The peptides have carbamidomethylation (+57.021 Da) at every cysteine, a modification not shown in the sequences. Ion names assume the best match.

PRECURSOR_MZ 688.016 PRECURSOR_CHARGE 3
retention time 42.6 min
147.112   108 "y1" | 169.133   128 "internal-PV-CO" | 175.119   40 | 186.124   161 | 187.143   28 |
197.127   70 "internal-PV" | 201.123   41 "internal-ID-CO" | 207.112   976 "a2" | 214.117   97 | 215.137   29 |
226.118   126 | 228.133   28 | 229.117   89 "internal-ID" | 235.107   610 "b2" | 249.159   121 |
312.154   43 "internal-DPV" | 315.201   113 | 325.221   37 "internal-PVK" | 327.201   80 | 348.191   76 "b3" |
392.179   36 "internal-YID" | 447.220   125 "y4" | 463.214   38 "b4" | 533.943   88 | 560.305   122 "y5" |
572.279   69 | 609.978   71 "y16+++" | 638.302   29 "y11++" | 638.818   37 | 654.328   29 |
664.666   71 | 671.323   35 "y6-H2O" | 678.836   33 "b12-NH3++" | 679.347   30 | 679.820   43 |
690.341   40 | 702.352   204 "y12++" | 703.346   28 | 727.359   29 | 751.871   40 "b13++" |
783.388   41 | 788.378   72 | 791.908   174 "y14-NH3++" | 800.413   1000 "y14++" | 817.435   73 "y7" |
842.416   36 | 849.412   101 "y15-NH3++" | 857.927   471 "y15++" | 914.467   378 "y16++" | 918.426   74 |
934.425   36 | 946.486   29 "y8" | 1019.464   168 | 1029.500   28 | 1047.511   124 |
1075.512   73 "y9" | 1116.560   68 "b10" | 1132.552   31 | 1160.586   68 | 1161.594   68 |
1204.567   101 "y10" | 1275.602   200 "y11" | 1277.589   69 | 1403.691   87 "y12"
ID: AYIDPVKAEEEKELGNEK (99%)
Modifications: none
Chemical formula: C90H144N22O33
Explained intensity: 73%
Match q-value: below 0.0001
Source protein: Stress-induced-phosphoprotein 1 (100119701, A0A7M7G5E0)
Organism: Nasonia vitripennis
Observed mass: 2061.026 Da
Residues the ladder does not order: A1-Y2, P5-V6, K12-E13, G15-E17

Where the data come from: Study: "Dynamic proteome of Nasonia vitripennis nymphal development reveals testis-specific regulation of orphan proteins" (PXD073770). This sample is of Nasonia vitripennis origin. Cleavage enzyme: trypsin. MS/MS acquired on Q Exactive HF.